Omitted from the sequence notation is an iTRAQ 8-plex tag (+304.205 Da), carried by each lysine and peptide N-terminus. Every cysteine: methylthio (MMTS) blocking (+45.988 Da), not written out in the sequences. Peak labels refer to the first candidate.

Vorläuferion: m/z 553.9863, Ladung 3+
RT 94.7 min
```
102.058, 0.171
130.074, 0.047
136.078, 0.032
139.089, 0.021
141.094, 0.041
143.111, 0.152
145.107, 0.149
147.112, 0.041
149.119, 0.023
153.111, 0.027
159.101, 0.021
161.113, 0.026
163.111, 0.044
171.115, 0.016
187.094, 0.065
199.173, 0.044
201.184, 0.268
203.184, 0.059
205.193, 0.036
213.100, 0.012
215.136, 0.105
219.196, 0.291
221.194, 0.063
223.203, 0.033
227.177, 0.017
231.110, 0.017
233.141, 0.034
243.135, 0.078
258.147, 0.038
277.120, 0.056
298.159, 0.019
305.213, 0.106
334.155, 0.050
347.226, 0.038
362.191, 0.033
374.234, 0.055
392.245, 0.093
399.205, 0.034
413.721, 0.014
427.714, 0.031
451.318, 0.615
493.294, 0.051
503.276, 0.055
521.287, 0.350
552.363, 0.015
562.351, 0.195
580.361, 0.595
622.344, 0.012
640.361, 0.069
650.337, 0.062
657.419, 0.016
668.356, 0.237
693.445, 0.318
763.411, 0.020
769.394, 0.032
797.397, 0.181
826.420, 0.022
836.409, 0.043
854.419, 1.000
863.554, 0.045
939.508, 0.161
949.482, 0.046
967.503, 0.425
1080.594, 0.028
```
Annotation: 854.419 b5 | 451.318 y1 | 580.361 y2 | 967.503 b6 | 521.287 b2 | 693.445 y3 | 668.356 b3 | 562.351 y2-H2O | 797.397 b4 | 939.508 a6 | 305.213 intact tag | 392.245 b1 | 243.135 internal-LE | 640.361 a3 | 277.120 internal-EF | 503.276 b2-H2O | 493.294 a2 | 863.554 y5 | 836.409 b5-H2O | 347.226 y3++ | 1080.594 b7 | 826.420 a5 | 227.177 internal-LL
Candidate peptides:
#1 SEFEGLLEK	0.99
Error: +1.8 ppm | Explained intensity: 67% | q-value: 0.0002 | Precursor neutral mass: 1658.937 Da

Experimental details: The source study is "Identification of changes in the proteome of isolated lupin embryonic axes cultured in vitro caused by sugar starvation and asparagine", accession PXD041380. The study's record names Lupinus albus and Lupinus mutabilis. Experimental condition: material: embryonic axes; time: 96 h in vitro culture; medium: Heller medium. enzyme=trypsin. The measurements were made on Q Exactive.